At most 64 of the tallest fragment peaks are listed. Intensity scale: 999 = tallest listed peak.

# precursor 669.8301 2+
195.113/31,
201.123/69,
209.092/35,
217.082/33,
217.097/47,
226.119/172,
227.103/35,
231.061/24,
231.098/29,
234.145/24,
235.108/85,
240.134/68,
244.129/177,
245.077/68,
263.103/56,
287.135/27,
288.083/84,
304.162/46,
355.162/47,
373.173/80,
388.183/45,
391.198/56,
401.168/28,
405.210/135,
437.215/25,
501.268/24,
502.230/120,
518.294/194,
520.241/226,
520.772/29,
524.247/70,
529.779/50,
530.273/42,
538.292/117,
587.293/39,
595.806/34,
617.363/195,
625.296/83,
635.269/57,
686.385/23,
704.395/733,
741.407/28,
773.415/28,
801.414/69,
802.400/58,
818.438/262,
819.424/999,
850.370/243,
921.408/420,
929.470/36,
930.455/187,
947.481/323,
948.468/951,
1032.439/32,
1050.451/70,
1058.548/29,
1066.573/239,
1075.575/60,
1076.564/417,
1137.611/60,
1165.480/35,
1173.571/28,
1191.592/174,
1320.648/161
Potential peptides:
  FDKEN(deam)SVLTER (near certain)
PTMs: deamidation on N5
Chemical formula: C57H91N15O22
Monoisotopic mass: 1337.6463 Da
Mass error: -0.5 ppm
Intensity explained: 65%
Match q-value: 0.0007
Protein: Acetyl-CoA carboxylase (ACC1, Q00955)
Residues: 1669-1679
Order not fixed by the main ion series: E10-R11
What each peak is:
195.113/31 [?],
201.123/69 [?],
209.092/35 [?],
217.082/33 [internal EN(deam)-CO],
217.097/47 [?],
226.119/172 [?],
227.103/35 [?],
231.061/24 [?],
231.098/29 [internal TE],
234.145/24 [?],
235.108/85 [a2],
240.134/68 [?],
244.129/177 [internal DK],
245.077/68 [internal EN(deam)],
263.103/56 [b2],
287.135/27 [y2-NH3],
288.083/84 [?],
304.162/46 [y2],
355.162/47 [internal DKE-H2O],
373.173/80 [internal DKE],
388.183/45 [y3-NH3],
391.198/56 [b3],
401.168/28 [?],
405.210/135 [y3],
437.215/25 [?],
501.268/24 [y4-NH3],
502.230/120 [b4-H2O],
518.294/194 [y4],
520.241/226 [b4],
520.772/29 [?],
524.247/70 [?],
529.779/50 [y9-H2O 2+],
530.273/42 [y9-NH3 2+],
538.292/117 [?],
587.293/39 [y10-H2O 2+],
595.806/34 [?],
617.363/195 [y5],
625.296/83 [?],
635.269/57 [b5],
686.385/23 [y6-H2O],
704.395/733 [y6],
741.407/28 [?],
773.415/28 [?],
801.414/69 [y7-H2O],
802.400/58 [y7-NH3],
818.438/262 [?],
819.424/999 [y7],
850.370/243 [?],
921.408/420 [?],
929.470/36 [?],
930.455/187 [y8-H2O],
947.481/323 [?],
948.468/951 [y8],
1032.439/32 [?],
1050.451/70 [?],
1058.548/29 [y9-H2O],
1066.573/239 [?],
1075.575/60 [?],
1076.564/417 [y9],
1137.611/60 [?],
1165.480/35 [?],
1173.571/28 [y10-H2O],
1191.592/174 [y10],
1320.648/161 [?]

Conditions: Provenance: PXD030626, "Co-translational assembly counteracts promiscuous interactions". Sampled organism(s): Saccharomyces cerevisiae. The sample: material: affinity pull-down eluate. For digestion, trypsin was used. Mass spectrometer used: Orbitrap Fusion Lumos. Peaks come from MaxQuant's processed lists, in which most multiply charged fragments are given as 1+.